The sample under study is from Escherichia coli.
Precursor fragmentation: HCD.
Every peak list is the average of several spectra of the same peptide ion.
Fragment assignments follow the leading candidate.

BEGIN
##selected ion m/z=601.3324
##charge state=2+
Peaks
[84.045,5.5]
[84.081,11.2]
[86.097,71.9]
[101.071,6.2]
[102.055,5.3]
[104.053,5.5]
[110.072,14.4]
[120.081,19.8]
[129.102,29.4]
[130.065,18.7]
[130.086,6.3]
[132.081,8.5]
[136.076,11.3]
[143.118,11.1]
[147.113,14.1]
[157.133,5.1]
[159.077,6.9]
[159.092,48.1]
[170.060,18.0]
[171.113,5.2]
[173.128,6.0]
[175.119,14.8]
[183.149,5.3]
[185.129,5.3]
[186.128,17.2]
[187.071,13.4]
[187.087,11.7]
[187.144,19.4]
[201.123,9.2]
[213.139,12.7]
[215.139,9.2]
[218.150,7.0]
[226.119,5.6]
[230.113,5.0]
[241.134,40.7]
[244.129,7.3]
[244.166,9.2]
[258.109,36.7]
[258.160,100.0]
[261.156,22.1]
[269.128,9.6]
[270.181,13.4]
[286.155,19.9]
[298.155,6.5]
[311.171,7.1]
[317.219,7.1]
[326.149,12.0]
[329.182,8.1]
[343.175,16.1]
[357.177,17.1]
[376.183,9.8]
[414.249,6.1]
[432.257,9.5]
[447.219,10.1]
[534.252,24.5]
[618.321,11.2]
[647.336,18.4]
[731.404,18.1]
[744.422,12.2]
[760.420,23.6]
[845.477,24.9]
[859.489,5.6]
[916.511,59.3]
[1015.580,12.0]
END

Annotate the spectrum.
258.160: a2+ | 86.097: immonium L/I | 916.511: y9+ | 159.092: immonium W | 129.102: y1-H2O+ | 534.252: y5+ | 760.420: y7+ | 261.156: y2+ | 286.155: b2+ | 647.336: y6+ | 343.175: b3+ | 147.113: y1+ | 270.181: int. GVL | 187.071: int. AD | 1015.580: y10+ | 84.081: immonium K-NH3 | 447.219: y4+ | 376.183: y3+ | 201.123: int. LS | 244.129: y2-NH3+ | 159.077: int. SA | 130.086: y1-NH3+ | 173.128: int. LS-CO | 859.489: y8+

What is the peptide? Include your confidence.
1) WVGVLLSADNK, probability 99%

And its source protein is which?
dTDP-4-dehydrorhamnose 3,5-epimerase (rfbC, P37745), residues 98 to 108.